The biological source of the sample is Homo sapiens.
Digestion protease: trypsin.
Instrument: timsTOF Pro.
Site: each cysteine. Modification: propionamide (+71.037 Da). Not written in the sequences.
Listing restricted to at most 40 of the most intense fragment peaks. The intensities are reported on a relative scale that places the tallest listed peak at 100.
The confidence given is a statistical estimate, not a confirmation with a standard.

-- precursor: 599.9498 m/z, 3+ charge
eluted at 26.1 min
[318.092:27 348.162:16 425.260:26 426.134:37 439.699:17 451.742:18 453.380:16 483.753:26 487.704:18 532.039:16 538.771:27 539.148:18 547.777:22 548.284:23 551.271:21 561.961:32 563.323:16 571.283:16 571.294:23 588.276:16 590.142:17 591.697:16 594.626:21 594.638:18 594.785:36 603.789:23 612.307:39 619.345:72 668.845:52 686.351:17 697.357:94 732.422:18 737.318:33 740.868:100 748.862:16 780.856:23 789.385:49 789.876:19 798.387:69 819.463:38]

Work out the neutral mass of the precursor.
1796.828 Da, obtained as 3 × (m/z − 1.00728).

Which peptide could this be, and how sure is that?
DSDSGLEQM[Oxidation]SIGHHIR
Match probability: 99%

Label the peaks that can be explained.
318.09 = b3, 348.16 = internal-M[Oxidation]SI, 425.26 = y3, 483.75 = y8++, 538.77 = y9-H2O++, 547.78 = y9++, 548.28 = y9++ isotope, 603.79 = y10-NH3++, 612.31 = y10++, 619.35 = y5, 668.85 = y11++, 697.36 = y12++, 732.42 = y6, 740.87 = y13++, 789.39 = y14-H2O++, 789.88 = y14-NH3++, 798.39 = y14++, 819.46 = y7

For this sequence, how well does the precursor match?
Calculation gives m/z 599.9443, hence an error of +9.1 ppm.

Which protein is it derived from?
Myeloid leukemia factor 2 (MLF2, Q15773), residues 143 to 158.

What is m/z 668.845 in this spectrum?
The m/z 668.845 peak is y11++, meaning the last 11 residues (LEQMSIGHHIR), charge 2+.

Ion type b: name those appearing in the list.
b3.